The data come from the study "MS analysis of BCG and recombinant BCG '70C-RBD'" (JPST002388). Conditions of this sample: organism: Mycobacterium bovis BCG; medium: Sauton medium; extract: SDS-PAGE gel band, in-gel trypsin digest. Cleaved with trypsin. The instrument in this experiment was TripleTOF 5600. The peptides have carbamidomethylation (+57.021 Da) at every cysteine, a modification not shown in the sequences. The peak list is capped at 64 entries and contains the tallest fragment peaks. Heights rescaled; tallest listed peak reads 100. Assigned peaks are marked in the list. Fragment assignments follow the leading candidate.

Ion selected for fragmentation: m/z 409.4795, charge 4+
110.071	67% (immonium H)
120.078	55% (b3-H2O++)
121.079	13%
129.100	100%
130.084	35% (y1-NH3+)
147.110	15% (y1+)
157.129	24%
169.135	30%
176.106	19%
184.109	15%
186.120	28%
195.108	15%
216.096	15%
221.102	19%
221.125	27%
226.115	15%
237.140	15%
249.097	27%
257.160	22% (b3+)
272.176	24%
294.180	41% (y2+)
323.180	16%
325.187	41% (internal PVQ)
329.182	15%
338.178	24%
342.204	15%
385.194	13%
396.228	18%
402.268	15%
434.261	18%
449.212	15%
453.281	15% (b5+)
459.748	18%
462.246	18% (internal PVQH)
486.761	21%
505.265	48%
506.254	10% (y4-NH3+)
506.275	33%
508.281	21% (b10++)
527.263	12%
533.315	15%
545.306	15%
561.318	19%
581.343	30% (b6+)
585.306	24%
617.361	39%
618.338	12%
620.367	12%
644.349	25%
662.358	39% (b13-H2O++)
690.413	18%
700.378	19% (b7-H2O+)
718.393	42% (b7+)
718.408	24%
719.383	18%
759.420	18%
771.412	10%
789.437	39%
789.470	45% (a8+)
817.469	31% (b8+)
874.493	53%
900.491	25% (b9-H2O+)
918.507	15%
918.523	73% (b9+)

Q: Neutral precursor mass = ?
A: The m/z less the proton mass (1.00728), all multiplied by 4, is 1633.889 Da.

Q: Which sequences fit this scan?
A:
#1 AGKPVQHVTPPQTFK	confident

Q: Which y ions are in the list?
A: y1 and y2.

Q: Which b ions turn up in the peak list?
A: b3, b5, b6, b7, b8, b9 and b10.

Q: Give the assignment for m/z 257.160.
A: The ion b3+ gives the peak at m/z 257.160; it corresponds to the first 3 residues (AGK), charge 1+.

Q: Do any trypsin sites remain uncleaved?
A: Missed sites: 0.